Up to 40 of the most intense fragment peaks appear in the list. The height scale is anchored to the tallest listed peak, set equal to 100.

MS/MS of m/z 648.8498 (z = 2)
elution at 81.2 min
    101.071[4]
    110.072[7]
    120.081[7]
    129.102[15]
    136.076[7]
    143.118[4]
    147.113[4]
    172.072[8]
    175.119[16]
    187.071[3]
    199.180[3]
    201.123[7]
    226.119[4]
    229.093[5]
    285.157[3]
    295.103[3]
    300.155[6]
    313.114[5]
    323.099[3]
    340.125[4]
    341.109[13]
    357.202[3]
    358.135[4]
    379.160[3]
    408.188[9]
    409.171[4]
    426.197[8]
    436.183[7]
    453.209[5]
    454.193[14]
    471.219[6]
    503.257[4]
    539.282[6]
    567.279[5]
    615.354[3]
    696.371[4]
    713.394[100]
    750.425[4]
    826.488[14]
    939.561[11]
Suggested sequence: GNGELIPIVNDR
Confidence in the match: secure
Error: +1.3 ppm; Matched intensity: 63%; Bonds covered: 7 of 11; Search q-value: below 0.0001; Source protein: Uncharacterized protein (NEMVEDRAFT_v1g241555, A7RYG2); Residues: 235-246; Protein's organism: Nematostella vectensis; Order not fixed by the main ion series: G1-N2, P7-I8, V9-D11
Interpreted peaks:
    101.071[4] <n/a>
    110.072[7] <n/a>
    120.081[7] <n/a>
    129.102[15] <n/a>
    136.076[7] <n/a>
    143.118[4] <n/a>
    147.113[4] <n/a>
    172.072[8] <b2>
    175.119[16] <y1>
    187.071[3] <int GE>
    199.180[3] <n/a>
    201.123[7] <n/a>
    226.119[4] <n/a>
    229.093[5] <b3>
    285.157[3] <n/a>
    295.103[3] <n/a>
    300.155[6] <int GEL>
    313.114[5] <n/a>
    323.099[3] <n/a>
    340.125[4] <b4-H2O>
    341.109[13] <b4-NH3>
    357.202[3] <y6++>
    358.135[4] <b4>
    379.160[3] <n/a>
    408.188[9] <n/a>
    409.171[4] <n/a>
    426.197[8] <n/a>
    436.183[7] <n/a>
    453.209[5] <b5-H2O>
    454.193[14] <b5-NH3>
    471.219[6] <b5>
    503.257[4] <y4>
    539.282[6] <int PIVND>
    567.279[5] <b6-NH3>
    615.354[3] <n/a>
    696.371[4] <y6-NH3>
    713.394[100] <y6>
    750.425[4] <n/a>
    826.488[14] <n/a>
    939.561[11] <y8>

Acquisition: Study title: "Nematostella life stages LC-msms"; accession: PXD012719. Origin (species): Nematostella vectensis. The protein sample was treated with trypsin for digestion. Fragmentation was carried out by HCD, with Q Exactive as the instrument.